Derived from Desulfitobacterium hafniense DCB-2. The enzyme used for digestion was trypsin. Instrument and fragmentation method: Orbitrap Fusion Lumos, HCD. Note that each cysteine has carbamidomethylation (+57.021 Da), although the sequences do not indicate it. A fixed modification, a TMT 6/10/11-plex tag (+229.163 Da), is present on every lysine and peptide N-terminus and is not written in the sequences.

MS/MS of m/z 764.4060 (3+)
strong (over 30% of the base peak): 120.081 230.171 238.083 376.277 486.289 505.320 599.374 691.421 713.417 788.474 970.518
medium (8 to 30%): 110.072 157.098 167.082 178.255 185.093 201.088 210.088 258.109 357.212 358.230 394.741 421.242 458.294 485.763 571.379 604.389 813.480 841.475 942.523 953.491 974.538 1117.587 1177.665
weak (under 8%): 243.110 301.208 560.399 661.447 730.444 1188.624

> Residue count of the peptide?
Length: 17 residues.

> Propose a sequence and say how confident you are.
AGQLNQEFAEGEPSVEK (99%)

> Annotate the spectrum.
mz,ion
120.081,imm. F
157.098,internal PS-CO
167.082,internal PS-H2O
185.093,internal PS
201.088,internal AE
230.171,intact tag
243.110,internal NQ
258.109,internal QE
301.208,b1
358.230,b2
376.277,y1
394.741,y5++
458.294,a3
486.289,b3
505.320,y2
571.379,a4
599.374,b4
604.389,y3
691.421,y4
713.417,b5
788.474,y5
813.480,a6
841.475,b6
942.523,a7
953.491,b7-NH3
970.518,b7
974.538,y7
1117.587,b8
1188.624,b9

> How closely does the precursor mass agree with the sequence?
Expected m/z 764.4022; deviation +5.0 ppm.

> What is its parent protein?
Uncharacterized protein (Dhaf_4128, B8FTP5), residues 99 to 115.

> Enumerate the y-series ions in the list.
y1, y2, y3, y4, y5 and y7.